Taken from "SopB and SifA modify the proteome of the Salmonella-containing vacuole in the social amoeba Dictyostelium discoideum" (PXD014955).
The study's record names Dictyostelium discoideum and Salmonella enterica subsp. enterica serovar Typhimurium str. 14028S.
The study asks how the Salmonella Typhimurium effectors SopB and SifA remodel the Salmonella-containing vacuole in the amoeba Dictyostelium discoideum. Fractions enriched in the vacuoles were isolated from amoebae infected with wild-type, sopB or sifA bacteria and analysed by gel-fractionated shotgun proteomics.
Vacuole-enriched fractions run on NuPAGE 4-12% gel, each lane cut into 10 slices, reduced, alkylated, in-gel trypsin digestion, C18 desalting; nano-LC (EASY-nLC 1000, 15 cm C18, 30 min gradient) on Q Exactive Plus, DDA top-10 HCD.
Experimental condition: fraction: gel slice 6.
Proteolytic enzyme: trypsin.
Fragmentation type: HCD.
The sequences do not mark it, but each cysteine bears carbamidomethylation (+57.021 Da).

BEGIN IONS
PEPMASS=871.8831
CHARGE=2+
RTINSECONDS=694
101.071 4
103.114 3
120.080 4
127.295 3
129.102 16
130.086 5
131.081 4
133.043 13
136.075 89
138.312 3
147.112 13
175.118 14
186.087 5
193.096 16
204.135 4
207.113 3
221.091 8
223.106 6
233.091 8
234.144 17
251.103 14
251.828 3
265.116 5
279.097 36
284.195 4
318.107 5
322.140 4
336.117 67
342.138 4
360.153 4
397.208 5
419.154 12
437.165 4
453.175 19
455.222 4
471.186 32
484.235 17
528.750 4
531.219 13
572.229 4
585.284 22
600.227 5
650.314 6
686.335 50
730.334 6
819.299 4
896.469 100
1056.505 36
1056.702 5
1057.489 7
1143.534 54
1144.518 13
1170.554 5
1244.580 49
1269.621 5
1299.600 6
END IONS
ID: YDGYTSCPITTSYSK [near certain]
Mods: only the fixed ones; Chemical formula: C76H111N17O28S; Theoretical neutral mass: 1741.7505 Da; Precursor error: +0.6 ppm; Explained intensity: 76%; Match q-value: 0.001; Precursor neutral mass: 1741.752 Da
Assignments: {"y8": 896.469, "imm(Y)": 136.075, "b3": 336.117, "y10": 1143.534, "y6": 686.335, "y11": 1244.580, "y9": 1056.505, "b2": 279.097, "y5": 585.284, "y2": 234.144, "y4": 484.235, "y1-18": 129.102, "int(GY-28)": 193.096, "a2": 251.103, "y1": 147.112, "imm(C(cam))": 133.043, "int(GY)": 221.091, "int(YT)": 265.116, "b5": 600.227, "y1-17": 130.086, "b3-18": 318.107, "y3": 397.208, "y9^2": 528.750, "int(GYT)": 322.140, "a5": 572.229, "int(DGYT)": 437.165}